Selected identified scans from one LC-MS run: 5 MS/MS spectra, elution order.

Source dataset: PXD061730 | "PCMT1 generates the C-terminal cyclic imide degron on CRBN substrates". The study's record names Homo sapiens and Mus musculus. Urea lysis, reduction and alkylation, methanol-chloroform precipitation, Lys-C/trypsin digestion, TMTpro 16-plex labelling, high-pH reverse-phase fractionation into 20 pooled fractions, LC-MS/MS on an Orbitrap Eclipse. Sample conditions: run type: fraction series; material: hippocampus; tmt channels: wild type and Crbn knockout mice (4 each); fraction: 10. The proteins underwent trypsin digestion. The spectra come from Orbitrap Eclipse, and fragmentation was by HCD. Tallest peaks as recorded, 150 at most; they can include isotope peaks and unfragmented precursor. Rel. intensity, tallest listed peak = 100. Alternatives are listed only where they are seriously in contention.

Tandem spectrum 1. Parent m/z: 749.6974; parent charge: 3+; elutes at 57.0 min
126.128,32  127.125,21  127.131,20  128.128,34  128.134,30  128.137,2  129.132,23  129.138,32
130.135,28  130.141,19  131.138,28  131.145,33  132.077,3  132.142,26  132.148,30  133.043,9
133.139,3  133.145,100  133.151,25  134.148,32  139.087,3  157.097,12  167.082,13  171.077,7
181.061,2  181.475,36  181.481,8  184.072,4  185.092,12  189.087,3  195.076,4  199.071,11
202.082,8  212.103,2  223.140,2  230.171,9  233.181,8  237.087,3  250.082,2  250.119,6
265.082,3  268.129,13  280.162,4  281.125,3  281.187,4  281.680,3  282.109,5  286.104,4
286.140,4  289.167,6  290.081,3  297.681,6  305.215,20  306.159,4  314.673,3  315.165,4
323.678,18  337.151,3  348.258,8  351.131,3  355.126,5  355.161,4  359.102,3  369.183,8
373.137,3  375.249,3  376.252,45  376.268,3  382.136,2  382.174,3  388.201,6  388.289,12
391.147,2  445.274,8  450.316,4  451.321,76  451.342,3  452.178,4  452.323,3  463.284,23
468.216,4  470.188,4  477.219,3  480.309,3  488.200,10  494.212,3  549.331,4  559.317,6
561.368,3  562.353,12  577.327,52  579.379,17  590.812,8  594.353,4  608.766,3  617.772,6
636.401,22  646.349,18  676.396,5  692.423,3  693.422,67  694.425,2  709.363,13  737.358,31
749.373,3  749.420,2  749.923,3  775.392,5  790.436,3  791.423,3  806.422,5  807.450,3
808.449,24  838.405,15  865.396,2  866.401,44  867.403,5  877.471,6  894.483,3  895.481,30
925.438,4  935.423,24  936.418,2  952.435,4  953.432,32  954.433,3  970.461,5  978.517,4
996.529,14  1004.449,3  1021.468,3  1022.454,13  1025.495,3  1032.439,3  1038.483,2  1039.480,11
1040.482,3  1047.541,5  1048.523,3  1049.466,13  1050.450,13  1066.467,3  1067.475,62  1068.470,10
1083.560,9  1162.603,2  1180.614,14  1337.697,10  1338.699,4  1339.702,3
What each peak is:
451.321: y1 +K[TMTpro]
579.379: y2 +Q
636.401: y3 +G
693.422: y4 +G
808.449: y5 +N[Deamidated]
895.481: y6 +S
996.529: y7 +T
1083.560: y8 +S
1180.614: y9 +P
590.812: y9^2+
376.252: b1 +[TMTpro]-A
463.284: b2 +S
577.327: b3 +N
737.358: b4 +C[Carbamidomethyl]
866.401: b5 +E
953.432: b6 +S
1067.475: b7 +N
561.368: y2-18
562.353: y2-17
281.680: y2-17^2+
676.396: y4-17
791.423: y5-17
877.471: y6-18
978.517: y7-18
1162.603: y9-18
445.274: b2-18
559.317: b3-18
935.423: b6-18
1049.466: b7-18
1050.450: b7-17
348.258: a1
549.331: a3
709.363: a4
838.405: a5
925.438: a6
1039.480: a7
157.097: int. PS-28
167.082: int. PS-18
171.077: int. ST-18
184.072: int. SN-18
185.092: int. PS
189.087: int. ST
202.082: int. SN
212.103: int. NP
268.129: int. PST-18
286.140: int. PST
290.081: int. C[Carbamidomethyl]E
391.147: int. STSN[Deamidated]
488.200: int. PSTSN[Deamidated]
133.043: imm. C(cam)
305.215: intact tag
126.128: tag reporter
127.125: tag reporter
127.131: tag reporter
128.128: tag reporter
128.134: tag reporter
128.137: tag reporter
129.132: tag reporter
129.138: tag reporter
130.135: tag reporter
130.141: tag reporter
131.138: tag reporter
131.145: tag reporter
132.142: tag reporter
132.148: tag reporter
133.139: tag reporter
133.145: tag reporter
133.151: tag reporter
134.148: tag reporter
452.323: y1 iso1
694.425: y4 iso1
867.403: b5 iso1
936.418: b6-18 iso1
954.433: b6 iso1
1040.482: a7 iso1
1068.470: b7 iso1
Sequence: [TMTpro]-ASNC[Carbamidomethyl]ESNPSTSN[Deamidated]GGQK[TMTpro]
Match probability: 0.99

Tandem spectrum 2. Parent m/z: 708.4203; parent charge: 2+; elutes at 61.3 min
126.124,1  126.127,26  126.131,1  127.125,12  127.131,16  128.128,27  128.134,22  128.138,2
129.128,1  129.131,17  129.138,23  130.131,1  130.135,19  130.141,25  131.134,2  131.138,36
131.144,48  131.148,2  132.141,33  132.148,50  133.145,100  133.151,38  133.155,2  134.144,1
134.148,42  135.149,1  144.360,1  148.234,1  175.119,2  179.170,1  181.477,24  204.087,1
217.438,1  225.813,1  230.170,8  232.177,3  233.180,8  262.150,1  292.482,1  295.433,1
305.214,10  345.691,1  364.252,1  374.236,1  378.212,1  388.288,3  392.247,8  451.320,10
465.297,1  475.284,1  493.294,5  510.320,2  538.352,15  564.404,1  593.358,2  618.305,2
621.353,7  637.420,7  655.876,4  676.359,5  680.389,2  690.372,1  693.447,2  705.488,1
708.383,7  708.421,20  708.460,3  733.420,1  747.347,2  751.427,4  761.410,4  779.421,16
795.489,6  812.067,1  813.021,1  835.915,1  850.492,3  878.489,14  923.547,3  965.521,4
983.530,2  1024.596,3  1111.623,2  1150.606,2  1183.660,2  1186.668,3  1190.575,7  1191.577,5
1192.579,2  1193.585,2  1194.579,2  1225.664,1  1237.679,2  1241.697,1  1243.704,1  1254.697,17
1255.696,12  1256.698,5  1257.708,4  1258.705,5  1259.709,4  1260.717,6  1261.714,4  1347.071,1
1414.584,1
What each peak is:
451.320: y1 +K[TMTpro]
538.352: y2 +S
637.420: y3 +V
795.489: y5 +SA
923.547: y6 +Q
1024.596: y7 +T
392.247: b1 +[TMTpro]-S
493.294: b2 +T
621.353: b3 +Q
779.421: b5 +SA
878.489: b6 +V
965.521: b7 +S
475.284: b2-18
690.372: b4-18
761.410: b5-18
364.252: a1
465.297: a2
593.358: a3
751.427: a5
850.492: a6
708.421: prec^2+
305.214: intact tag
126.124: tag reporter
126.127: tag reporter
126.131: tag reporter
127.125: tag reporter
127.131: tag reporter
128.128: tag reporter
128.134: tag reporter
128.138: tag reporter
129.128: tag reporter
129.131: tag reporter
129.138: tag reporter
130.131: tag reporter
130.135: tag reporter
130.141: tag reporter
131.134: tag reporter
131.138: tag reporter
131.144: tag reporter
131.148: tag reporter
132.141: tag reporter
132.148: tag reporter
133.145: tag reporter
133.151: tag reporter
133.155: tag reporter
134.144: tag reporter
134.148: tag reporter
135.149: tag reporter
Sequence: [TMTpro]-STQSAVSK[TMTpro]
Match probability: 0.99

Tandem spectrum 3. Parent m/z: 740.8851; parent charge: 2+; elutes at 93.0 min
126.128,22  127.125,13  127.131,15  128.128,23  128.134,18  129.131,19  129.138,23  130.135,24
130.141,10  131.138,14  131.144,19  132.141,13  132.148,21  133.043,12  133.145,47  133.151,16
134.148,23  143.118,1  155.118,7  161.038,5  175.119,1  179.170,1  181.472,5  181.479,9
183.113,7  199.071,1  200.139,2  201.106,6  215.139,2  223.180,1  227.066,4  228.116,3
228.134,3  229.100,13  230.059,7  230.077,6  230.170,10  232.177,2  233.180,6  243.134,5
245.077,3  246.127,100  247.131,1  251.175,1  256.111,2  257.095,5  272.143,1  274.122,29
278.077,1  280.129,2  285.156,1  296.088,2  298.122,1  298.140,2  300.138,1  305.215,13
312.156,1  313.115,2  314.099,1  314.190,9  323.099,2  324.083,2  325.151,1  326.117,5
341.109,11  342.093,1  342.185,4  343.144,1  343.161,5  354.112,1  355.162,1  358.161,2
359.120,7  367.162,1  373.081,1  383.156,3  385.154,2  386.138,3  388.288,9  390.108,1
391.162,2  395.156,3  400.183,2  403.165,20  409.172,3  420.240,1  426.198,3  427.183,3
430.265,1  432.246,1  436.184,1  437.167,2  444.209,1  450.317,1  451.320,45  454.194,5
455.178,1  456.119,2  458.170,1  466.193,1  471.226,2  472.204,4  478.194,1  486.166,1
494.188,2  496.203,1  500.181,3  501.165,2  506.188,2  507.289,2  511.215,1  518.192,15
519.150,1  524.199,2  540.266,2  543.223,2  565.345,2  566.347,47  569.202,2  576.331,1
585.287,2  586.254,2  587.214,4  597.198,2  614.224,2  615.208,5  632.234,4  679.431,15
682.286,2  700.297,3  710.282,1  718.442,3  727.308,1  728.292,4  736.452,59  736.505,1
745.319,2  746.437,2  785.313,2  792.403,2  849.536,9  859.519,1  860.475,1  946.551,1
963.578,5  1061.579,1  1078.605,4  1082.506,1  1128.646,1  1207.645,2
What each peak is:
451.320: y1 +K[TMTpro]
566.347: y2 +D
679.431: y3 +I
736.452: y4 +G
849.536: y5 +L
963.578: y6 +N
1078.605: y7 +D
1207.645: y8 +E
274.122: b2 +C[Carbamidomethyl]L
403.165: b3 +E
518.192: b4 +D
632.234: b5 +N
745.319: b6 +L
718.442: y4-18
946.551: y6-17
1061.579: y7-17
256.111: b2-18
385.154: b3-18
500.181: b4-18
614.224: b5-18
615.208: b5-17
727.308: b6-18
728.292: b6-17
785.313: b7-17
246.127: a2
200.139: int. NL-28
215.139: int. LE-28
227.066: int. ED-18
228.134: int. NL
230.077: int. DN
243.134: int. LE
245.077: int. ED
285.156: int. NLG
341.109: int. EDN-18
343.161: int. DNL
358.161: int. LED
359.120: int. EDN
400.183: int. DNLG
472.204: int. LEDN
133.043: imm. C(cam)
305.215: intact tag
126.128: tag reporter
127.125: tag reporter
127.131: tag reporter
128.128: tag reporter
128.134: tag reporter
129.131: tag reporter
129.138: tag reporter
130.135: tag reporter
130.141: tag reporter
131.138: tag reporter
131.144: tag reporter
132.141: tag reporter
132.148: tag reporter
133.145: tag reporter
133.151: tag reporter
134.148: tag reporter
247.131: a2 iso1
Sequence: C[Carbamidomethyl]LEDNLGIDK[TMTpro]
Match probability: 0.99

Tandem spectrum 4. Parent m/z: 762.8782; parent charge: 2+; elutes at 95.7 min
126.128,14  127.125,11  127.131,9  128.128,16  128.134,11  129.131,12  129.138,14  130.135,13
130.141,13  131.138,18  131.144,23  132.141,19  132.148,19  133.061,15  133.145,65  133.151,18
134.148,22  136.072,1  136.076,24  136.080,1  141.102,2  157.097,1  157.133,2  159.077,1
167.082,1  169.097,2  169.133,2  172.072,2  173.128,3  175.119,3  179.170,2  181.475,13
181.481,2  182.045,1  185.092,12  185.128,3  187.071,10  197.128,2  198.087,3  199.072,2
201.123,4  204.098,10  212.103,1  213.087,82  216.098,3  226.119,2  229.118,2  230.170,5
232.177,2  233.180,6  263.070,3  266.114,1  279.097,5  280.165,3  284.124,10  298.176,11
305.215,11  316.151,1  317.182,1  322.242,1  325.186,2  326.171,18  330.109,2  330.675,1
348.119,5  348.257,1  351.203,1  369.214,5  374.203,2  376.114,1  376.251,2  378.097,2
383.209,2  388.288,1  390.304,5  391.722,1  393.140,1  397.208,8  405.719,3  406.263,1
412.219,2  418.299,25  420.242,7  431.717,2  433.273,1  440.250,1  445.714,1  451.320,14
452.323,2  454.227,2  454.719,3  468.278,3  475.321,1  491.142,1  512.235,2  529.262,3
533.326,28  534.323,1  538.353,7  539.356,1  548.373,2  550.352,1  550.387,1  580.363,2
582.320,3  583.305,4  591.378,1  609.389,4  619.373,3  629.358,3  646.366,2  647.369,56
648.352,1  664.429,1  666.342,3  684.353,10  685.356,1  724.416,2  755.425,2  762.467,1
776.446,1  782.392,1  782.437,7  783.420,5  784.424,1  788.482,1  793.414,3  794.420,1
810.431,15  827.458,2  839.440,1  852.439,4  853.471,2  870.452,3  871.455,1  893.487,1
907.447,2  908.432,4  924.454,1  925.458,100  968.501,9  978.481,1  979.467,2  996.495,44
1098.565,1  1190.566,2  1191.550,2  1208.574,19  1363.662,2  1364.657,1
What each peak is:
204.098: y2 +AN
317.182: y3 +I
529.262: y5 +PD
418.299: b1 +[TMTpro]-L
533.326: b2 +D
647.369: b3 +N
810.431: b4 +Y
925.458: b5 +D
996.495: b6 +A
1208.574: b8 +PD
187.071: y2-17
512.235: y5-17
629.358: b3-18
907.447: b5-18
908.432: b5-17
978.481: b6-18
979.467: b6-17
1190.566: b8-18
1191.550: b8-17
390.304: a1
619.373: a3
782.437: a4
968.501: a6
141.102: int. AP-28
157.133: int. IA-28
169.097: int. AP
185.092: int. PD-28
185.128: int. IA
201.123: int. DI-28
213.087: int. PD
229.118: int. DI
279.097: int. YD
284.124: int. DAP
326.171: int. PDI
393.140: int. DNY
397.208: int. APDI
136.076: imm. Y
305.215: intact tag
126.128: tag reporter
127.125: tag reporter
127.131: tag reporter
128.128: tag reporter
128.134: tag reporter
129.131: tag reporter
129.138: tag reporter
130.135: tag reporter
130.141: tag reporter
131.138: tag reporter
131.144: tag reporter
132.141: tag reporter
132.148: tag reporter
133.145: tag reporter
133.151: tag reporter
134.148: tag reporter
Sequence: [TMTpro]-LDNYDAPDIAN
Match probability: 0.99

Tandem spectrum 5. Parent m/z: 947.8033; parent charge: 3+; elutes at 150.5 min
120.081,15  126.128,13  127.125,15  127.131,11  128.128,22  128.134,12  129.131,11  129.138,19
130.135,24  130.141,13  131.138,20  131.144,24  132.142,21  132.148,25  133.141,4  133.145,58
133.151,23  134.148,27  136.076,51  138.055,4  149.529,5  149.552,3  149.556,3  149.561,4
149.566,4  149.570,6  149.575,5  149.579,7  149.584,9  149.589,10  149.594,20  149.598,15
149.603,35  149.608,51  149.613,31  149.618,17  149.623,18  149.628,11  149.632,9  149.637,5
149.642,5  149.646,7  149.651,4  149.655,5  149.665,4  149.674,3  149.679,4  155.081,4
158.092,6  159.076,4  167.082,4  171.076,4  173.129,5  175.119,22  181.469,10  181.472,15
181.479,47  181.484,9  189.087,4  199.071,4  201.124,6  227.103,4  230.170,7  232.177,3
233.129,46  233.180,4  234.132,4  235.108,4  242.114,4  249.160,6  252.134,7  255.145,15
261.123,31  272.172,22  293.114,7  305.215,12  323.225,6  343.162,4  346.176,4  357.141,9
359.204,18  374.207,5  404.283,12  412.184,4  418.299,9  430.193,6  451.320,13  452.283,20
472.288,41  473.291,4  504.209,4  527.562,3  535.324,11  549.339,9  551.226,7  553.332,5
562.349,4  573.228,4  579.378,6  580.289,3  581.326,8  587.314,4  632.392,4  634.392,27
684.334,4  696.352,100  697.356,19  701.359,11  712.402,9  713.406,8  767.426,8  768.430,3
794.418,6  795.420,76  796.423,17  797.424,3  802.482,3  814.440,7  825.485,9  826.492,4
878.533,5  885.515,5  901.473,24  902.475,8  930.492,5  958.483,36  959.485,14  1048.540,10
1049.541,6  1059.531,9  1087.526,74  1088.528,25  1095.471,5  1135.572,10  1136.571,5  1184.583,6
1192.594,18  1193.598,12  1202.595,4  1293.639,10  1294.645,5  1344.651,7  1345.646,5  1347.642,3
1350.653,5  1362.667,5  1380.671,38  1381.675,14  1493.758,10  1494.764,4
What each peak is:
175.119: y1 +R
272.172: y2 +P
359.204: y3 +S
472.288: y4 +L
587.314: y5 +D
701.359: y6 +N
814.440: y7 +I
901.473: y8 +S
1048.540: y9 +F
1135.572: y10 +S
1192.594: y11 +G
1293.639: y12 +T
1380.671: y13 +S
1493.758: y14 +I
452.283: b1 +[TMTpro]-F
581.326: b2 +E
696.352: b3 +D
795.420: b4 +V
958.483: b5 +Y
1087.526: b6 +E
1184.583: b7 +P
1347.642: b8 +Y
158.092: y1-17
255.145: y2-17
684.334: y6-17
1362.667: y13-18
553.332: a2
767.426: a4
930.492: a5
1059.531: a6
159.076: int. TG
171.076: int. ST-18
173.129: int. IS-28
189.087: int. ST
201.124: int. IS
227.103: int. EP
233.129: int. PY-28
235.108: int. SF
261.123: int. PY
293.114: int. YE
343.162: int. IND
374.207: int. PYI
430.193: int. SIND
120.081: imm. F
136.076: imm. Y
305.215: intact tag
126.128: tag reporter
127.125: tag reporter
127.131: tag reporter
128.128: tag reporter
128.134: tag reporter
129.131: tag reporter
129.138: tag reporter
130.135: tag reporter
130.141: tag reporter
131.138: tag reporter
131.144: tag reporter
132.142: tag reporter
132.148: tag reporter
133.141: tag reporter
133.145: tag reporter
133.151: tag reporter
134.148: tag reporter
234.132: int. PY-28 iso1
473.291: y4 iso1
697.356: b3 iso1
768.430: a4 iso1
796.423: b4 iso1
797.424: b4 iso2
902.475: y8 iso1
959.485: b5 iso1
1049.541: y9 iso1
1088.528: b6 iso1
1136.571: y10 iso1
1193.598: y11 iso1
1294.645: y12 iso1
1381.675: y13 iso1
1494.764: y14 iso1
Sequence: [TMTpro]-FEDVYEPYISTGSFSINDLSPR isolated at M+1
Match probability: 0.99